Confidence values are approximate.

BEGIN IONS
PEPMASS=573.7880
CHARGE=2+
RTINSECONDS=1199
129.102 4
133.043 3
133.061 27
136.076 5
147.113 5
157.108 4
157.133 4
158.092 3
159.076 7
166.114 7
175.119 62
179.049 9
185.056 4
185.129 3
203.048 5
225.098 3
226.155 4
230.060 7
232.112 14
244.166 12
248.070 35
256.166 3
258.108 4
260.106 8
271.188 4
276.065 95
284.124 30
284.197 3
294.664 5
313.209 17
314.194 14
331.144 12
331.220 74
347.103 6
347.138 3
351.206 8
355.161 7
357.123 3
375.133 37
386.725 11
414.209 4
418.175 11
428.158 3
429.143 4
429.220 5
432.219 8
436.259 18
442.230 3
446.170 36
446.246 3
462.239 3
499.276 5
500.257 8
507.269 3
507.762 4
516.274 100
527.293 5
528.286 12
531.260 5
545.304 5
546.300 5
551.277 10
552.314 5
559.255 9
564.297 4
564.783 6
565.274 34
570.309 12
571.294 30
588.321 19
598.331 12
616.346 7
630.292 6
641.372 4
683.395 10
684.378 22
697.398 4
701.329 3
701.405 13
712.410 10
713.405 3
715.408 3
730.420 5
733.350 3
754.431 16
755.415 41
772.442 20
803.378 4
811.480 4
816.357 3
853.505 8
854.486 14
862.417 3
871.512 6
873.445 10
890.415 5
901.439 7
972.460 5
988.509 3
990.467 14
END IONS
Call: N[+0.9840]C[+57.0215]VAIAADRR (firm, 99%)
PTMs: deamidation on N1 and carbamidomethylation on C2
Formula: C45H79N17O16S
Error: +0.3 ppm
Cleavages seen: 9 of 9
From protein: Proteasome subunit beta type-3 (PSMB3, P49720)
Taxon: Homo sapiens
Precursor neutral mass: 1145.561 Da
Order not shown by the fragments: none
Annotation: 175.119: y1, 331.220: y2, 446.246: y3, 588.321: y5, 294.664: y5^2, 701.405: y6, 351.206: y6^2, 772.442: y7, 386.725: y7^2, 871.512: y8, 436.259: y8^2, 516.274: y9^2, 276.065: b2, 375.133: b3, 446.170: b4, 559.255: b5, 630.292: b6, 701.329: b7, 816.357: b8, 972.460: b9, 157.108: y1-H2O, 158.092: y1-NH3, 313.209: y2-H2O, 314.194: y2-NH3, 429.220: y3-NH3, 499.276: y4-H2O, 500.257: y4-NH3, 570.309: y5-H2O, 571.294: y5-NH3, 683.395: y6-H2O, 684.378: y6-NH3, 754.431: y7-H2O, 755.415: y7-NH3, 853.505: y8-H2O, 854.486: y8-NH3, 507.269: y9-H2O^2, 507.762: y9-NH3^2, 357.123: b3-H2O, 428.158: b4-H2O, 429.143: b4-NH3, 248.070: a2, 347.138: a3, 418.175: a4, 531.260: a5, 564.783: p-H2O^2, 565.274: p-NH3^2, 157.133: int AI-CO, 185.129: int AI, 232.112: int C[+57.0215]V-CO, 256.166: int AIA, 258.108: int AAD, 260.106: int C[+57.0215]V, 284.197: int VAI, 331.144: int C[+57.0215]VA, 414.209: int AADR, 133.043: C(cam) immonium

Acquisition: Sample species: Homo sapiens. The sample: clinical group: histologically normal; time: adult; material: CD4+ T cells; extract: basic reversed-phase peptide fractionation; method: basic reversed-phase fractionation, LTQ Orbitrap Elite; fraction: 10. Protease: trypsin. Frag. method: HCD.